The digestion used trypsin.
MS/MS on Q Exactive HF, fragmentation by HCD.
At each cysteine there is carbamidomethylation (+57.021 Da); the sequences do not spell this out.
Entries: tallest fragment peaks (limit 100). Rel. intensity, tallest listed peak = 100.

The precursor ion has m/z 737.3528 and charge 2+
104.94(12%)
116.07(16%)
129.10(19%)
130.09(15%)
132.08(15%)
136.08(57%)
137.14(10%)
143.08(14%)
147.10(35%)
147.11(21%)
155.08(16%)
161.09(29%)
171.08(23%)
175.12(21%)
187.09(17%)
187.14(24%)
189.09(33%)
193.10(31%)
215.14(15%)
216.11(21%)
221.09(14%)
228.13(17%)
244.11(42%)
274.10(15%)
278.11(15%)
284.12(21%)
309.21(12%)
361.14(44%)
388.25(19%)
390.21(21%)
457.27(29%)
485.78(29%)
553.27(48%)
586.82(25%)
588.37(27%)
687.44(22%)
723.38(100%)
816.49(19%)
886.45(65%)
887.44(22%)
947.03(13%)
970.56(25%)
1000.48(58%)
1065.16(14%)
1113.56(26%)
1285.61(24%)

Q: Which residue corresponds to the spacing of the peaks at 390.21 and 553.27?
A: The step is 163.06; tyrosine (Y) has residue mass 163.06 and matches it.

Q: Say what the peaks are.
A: 136.08 (immonium Y), 161.09 (a2), 171.08 (b2-H2O), 175.12 (y1), 189.09 (b2), 193.10 (internal-YG-CO), 221.09 (internal-YG), 228.13 (internal-LN), 274.10 (internal-TGD), 278.11 (internal-NY), 361.14 (b4), 390.21 (y4), 553.27 (y5), 723.38 (y7), 886.45 (y8), 1000.48 (y9), 1113.56 (y10), 1285.61 (y12)

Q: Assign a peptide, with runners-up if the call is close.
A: STGDLNYGIYASGR
Posterior probability: 0.99

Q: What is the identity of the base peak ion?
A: Identity of m/z 723.38: y7 - the last 7 residues (GIYASGR), charge 1+.

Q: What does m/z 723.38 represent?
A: The signal at m/z 723.38 is annotated y7: the last 7 residues (GIYASGR), charge 1+.

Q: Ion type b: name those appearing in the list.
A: b2 and b4.

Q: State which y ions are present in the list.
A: y1, y4, y5, y7, y8, y9, y10 and y12.